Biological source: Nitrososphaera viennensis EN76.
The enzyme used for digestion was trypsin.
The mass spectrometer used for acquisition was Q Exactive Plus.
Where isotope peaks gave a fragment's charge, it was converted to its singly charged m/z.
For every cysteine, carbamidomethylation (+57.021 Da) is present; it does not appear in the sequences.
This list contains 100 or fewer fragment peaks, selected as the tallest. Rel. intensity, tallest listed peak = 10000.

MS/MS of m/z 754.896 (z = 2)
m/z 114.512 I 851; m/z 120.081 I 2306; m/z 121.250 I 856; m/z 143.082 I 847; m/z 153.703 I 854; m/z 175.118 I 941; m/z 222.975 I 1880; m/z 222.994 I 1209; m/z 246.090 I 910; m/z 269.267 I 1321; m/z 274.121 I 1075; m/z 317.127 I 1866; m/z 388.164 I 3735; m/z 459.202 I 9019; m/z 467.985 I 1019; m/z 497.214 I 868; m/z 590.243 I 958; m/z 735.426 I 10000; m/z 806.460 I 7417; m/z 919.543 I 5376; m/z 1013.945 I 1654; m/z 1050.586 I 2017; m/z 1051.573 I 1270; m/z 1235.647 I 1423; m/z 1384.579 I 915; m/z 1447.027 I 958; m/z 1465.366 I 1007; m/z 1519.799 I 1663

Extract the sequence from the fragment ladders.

The precursor ion (m/z 754.896, charge 2+) has a neutral mass of 1507.777 Da.

y series (read from the C-terminus; start 19.018, water plus a proton):
y1 175.118: +156.100 = R
y(n) 735.426: +560.308 = a stretch of undetermined residues
y(n) 806.460: +71.034 = A
y(n) 919.543: +113.083 = L/I
y(n) 1050.586: +131.043 = M
Mass difference, last y ion to MH+: 458.20 = a stretch of undetermined residues

b series, reading in from the N-terminus, initial value a proton (1.007):
b(n) 143.082: +142.075 = tentatively A + A
b(n) 274.121: +131.039 = M
b(n) 388.164: +114.043 = N
b(n) 459.202: +71.038 = A
b(n) 590.243: +131.041 = M

From these steps alone: [gap 142.075]MNAMLA[gap 560.308]R. Each L may be isoleucine.

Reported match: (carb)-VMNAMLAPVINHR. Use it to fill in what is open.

Gap 142.075 -> (carb)-V (142.074)
Gap 560.308 -> PVINH (560.307)
Its calculated mass is 1507.775 Da, and the precursor gives 1507.777.

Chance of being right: 0.90
Ion assignments: 143.082 is b1; 175.118 is y1; 246.090 is internal-MN; 274.121 is b2; 317.127 is internal-MNA; 388.164 is b3; 459.202 is b4; 590.243 is b5; 735.426 is y6; 806.460 is y7; 919.543 is y8; 1050.586 is y9